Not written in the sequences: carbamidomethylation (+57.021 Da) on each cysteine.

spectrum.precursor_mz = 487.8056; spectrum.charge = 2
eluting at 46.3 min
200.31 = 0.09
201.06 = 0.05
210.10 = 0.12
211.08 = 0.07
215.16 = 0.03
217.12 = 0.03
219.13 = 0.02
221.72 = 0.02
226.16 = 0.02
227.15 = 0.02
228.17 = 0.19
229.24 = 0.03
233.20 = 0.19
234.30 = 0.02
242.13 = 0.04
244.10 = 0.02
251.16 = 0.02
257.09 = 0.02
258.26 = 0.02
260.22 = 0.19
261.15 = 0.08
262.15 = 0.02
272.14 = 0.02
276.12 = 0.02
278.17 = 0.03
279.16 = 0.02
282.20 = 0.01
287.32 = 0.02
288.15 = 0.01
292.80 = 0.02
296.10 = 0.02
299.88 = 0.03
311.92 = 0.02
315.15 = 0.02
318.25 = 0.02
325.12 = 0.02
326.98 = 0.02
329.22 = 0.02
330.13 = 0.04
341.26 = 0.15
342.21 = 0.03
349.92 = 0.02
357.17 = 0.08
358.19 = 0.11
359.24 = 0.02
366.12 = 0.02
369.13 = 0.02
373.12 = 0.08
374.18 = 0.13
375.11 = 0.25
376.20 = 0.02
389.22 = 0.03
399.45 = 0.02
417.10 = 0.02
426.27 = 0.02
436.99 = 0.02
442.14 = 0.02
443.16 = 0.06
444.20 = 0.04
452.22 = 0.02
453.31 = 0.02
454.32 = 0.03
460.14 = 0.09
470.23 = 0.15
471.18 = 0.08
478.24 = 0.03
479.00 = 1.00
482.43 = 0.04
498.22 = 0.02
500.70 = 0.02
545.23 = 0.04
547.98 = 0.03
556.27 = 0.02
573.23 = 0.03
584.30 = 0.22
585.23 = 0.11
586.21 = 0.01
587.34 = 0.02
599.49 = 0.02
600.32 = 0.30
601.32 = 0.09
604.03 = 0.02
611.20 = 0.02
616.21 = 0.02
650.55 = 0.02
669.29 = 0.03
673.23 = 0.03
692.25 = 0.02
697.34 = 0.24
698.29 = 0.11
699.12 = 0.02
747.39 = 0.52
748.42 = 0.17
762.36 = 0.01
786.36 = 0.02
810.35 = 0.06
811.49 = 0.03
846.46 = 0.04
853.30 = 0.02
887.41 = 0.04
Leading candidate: QVFINIIK 35%; alternatively QVFINILK 30%; alternatively QVFINLIK 30%
The sequence fits with Ile and with Leu.
Explained peaks for the first candidate: 210.10 b2-H2O, 228.17 b2, 242.13 y2-H2O, 260.22 y2, 357.17 b3-H2O, 358.19 b3-NH3, 359.24 b3-NH3 iso1, 373.12 y3, 374.18 y6++, 375.11 b3, 376.20 b3 iso1, 470.23 b4-H2O or y4-NH3, 479.00 p-H2O++, 584.30 b5-H2O, 600.32 y5, 601.32 y5 iso1, 697.34 b6-H2O, 747.39 y6, 748.42 y6 iso1, 810.35 b7-H2O, 846.46 y7

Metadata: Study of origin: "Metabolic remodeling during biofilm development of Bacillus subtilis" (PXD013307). Species: Bacillus subtilis subsp. subtilis NCIB 3610 = ATCC 6051 = DSM 10. The digest was prepared with trypsin. Fragmentation technique: HCD. Fragment m/z values are accurate only to about 0.5.